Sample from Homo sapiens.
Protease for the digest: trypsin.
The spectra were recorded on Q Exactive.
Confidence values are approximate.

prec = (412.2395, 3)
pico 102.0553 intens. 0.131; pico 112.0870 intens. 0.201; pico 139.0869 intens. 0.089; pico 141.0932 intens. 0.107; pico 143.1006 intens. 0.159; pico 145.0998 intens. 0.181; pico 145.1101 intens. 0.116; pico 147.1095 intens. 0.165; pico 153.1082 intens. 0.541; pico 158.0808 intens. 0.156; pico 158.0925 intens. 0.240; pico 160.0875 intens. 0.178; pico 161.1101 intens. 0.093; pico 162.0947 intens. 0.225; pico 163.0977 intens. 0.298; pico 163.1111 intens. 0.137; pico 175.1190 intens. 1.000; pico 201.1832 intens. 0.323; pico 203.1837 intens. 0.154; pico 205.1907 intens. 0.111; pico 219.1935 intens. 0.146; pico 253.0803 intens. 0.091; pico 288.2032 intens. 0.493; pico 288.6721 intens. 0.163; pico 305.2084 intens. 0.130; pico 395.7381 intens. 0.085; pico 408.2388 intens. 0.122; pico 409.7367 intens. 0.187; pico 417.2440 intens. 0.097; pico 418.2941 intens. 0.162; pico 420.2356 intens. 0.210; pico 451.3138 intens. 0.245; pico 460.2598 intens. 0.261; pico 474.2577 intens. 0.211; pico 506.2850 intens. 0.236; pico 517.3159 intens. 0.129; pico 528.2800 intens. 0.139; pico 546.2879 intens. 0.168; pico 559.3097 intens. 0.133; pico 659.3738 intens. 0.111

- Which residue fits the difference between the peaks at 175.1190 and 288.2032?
  A residue mass of 113.0841, that of leucine or isoleucine (L/I), matches the observed gap of 113.0842.

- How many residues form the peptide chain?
  The peptide is 7 residues long.

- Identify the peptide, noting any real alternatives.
  [iTRAQ8plex]-DRIEEIR
Chance of being right: 98%

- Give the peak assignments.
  {"102.0553": "immonium E", "112.0870": "immonium R-NH3", "158.0925": "y1-NH3", "175.1190": "y1", "288.2032": "y2", "288.6721": "b2++", "408.2388": "y6++", "409.7367": "b4++", "417.2440": "y3", "420.2356": "b1", "474.2577": "b5++", "528.2800": "y4-H2O", "546.2879": "y4", "559.3097": "b2-NH3", "659.3738": "y5"}

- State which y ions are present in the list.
  y1, y2, y3, y4, y5 and y6.

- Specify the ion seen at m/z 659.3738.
  At m/z 659.3738 the ion is y5, which denotes the last 5 residues (IEEIR), charge 1+.

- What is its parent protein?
  Mimecan (OGN, P20774), residues 265 to 271 (shared; other genes: 1).